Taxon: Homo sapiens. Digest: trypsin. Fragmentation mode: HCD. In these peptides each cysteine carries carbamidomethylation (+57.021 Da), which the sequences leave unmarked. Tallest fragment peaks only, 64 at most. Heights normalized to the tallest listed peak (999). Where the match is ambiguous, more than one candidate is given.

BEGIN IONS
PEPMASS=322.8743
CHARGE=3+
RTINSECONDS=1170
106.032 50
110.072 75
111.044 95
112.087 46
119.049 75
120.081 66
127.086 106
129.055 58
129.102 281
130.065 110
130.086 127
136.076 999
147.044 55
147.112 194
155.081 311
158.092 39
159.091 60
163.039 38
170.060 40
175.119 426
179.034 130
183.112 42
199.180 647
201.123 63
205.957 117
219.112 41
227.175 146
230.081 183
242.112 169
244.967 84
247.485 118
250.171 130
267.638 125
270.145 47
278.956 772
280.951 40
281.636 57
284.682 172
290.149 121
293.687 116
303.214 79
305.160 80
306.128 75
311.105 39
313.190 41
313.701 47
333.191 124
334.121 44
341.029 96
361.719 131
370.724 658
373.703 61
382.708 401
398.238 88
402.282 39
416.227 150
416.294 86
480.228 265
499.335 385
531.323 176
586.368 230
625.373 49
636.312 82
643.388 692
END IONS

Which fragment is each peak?
y1+ 175.12; y2+ 303.21; y3+ 402.28; y4+ 499.34; y4++ 250.17; y5+ 586.37; y5++ 293.69; y6+ 643.39; y7++ 370.72; y7+++ 247.49; b2+ 227.18; y1-NH3+ 158.09; y5-H2O++ 284.68; y6-H2O+ 625.37; y6-H2O++ 313.19; y7-H2O++ 361.72; a2+ 199.18; PGS internal 242.11; imm. R-NH3 112.09

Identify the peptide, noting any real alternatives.
ILPGSPVKR [0.99]